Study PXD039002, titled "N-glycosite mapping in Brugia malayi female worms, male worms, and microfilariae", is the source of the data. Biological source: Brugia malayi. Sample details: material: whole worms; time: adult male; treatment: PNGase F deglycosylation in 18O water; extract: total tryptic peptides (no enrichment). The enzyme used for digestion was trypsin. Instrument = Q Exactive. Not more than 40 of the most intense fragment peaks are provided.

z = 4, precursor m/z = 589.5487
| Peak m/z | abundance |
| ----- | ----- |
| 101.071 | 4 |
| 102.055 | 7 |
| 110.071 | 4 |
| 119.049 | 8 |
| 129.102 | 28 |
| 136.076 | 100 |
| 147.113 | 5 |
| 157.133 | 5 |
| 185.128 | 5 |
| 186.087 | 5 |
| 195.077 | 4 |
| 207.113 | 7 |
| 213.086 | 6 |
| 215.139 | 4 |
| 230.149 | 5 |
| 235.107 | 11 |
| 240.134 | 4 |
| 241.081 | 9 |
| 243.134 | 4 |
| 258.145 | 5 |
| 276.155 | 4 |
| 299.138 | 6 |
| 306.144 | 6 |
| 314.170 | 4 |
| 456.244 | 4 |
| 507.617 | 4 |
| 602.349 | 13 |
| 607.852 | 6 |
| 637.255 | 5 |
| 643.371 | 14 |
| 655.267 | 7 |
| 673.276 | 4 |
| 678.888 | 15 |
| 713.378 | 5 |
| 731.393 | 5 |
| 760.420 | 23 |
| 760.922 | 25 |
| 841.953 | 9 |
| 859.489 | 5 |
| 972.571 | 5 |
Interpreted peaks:
136.076	imm(Y)
129.102	y_1-H2O
760.922	y_13 2+ isotope
760.420	y_13 2+
678.888	y_12 2+
643.371	y_11 2+
602.349	y_5
235.107	internal YA
241.081	b_2-H2O
841.953	y_14 2+
655.267	b_6-H2O
207.113	internal YA-CO
102.055	a_1
306.144	internal YAA
607.852	y_10 2+
258.145	y_2-H2O
713.378	y_6-H2O
185.128	internal AL
147.113	y_1
186.087	internal AN
859.489	y_7
157.133	internal AL-CO
972.571	y_8
230.149	internal TK
731.393	y_6
215.139	internal LE-CO
243.134	internal LE
314.170	internal ALE
276.155	y_2
673.276	b_6
101.071	imm(Q)
456.244	internal KEPT
Peptide matches:
1) EEANQTYYAALEIKEPTKEK: 99%
Modified residues: none
Elemental formula: C104H163N25O37
Calculated mass: 2354.1642 Da
Precursor error: +0.6 ppm
Matched intensity: 90%
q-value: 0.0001
From protein: BMA-DIM-1 (bma-dim-1, A0A0K0J5A2)
Position in protein: 158-177
Organism: Brugia malayi
Precursor neutral mass: 2354.166 Da